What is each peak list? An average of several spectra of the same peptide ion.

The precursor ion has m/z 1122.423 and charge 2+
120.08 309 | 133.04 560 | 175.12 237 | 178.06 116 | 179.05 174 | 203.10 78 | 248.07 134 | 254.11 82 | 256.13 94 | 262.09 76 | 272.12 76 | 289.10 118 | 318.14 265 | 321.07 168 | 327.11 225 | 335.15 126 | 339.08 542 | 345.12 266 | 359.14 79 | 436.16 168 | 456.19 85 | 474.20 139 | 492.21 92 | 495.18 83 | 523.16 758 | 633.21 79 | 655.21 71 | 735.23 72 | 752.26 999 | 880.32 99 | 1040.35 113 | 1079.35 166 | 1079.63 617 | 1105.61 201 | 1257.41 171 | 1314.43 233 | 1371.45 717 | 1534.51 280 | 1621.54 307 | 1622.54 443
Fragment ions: 175.12: y1 +R, 335.15: y2 +C[+57.0215], 495.18: y3 +C[+57.0215], 655.21: y4 +C[+57.0215], 752.26: y5 +P, 880.32: y6 +Q, 1040.35: y7 +C[+57.0215], 1257.41: y9 +GC[+57.0215], 1314.43: y10 +G, 1371.45: y11 +G, 1534.51: y12 +Y, 1621.54: y13 +S, 735.23: y5-NH3, 318.14: b3-H2O, 492.21: b5-H2O, 289.10: int(C[+57.0215]Q), 321.07: int(C[+57.0215]C[+57.0215]), 120.08: Imm-F, 133.04: Imm-C(cam), 1622.54: y13 isotope
Peptide: STFSSLSYGGGC[+57.0215]C[+57.0215]QPC[+57.0215]C[+57.0215]C[+57.0215]R, probability 0.99
Modified residues: carbamidomethylation on C12, carbamidomethylation on C13, carbamidomethylation on C16, carbamidomethylation on C17 and carbamidomethylation on C18; Molecular formula: C87H134N28O32S5; Calculated monoisotopic mass: 2242.8323 Da; Share of listed intensity explained: 57%; Order not shown by the fragments: S1-L6, G11-C12

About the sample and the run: Derived from Homo sapiens. Note that fragmentation was by HCD.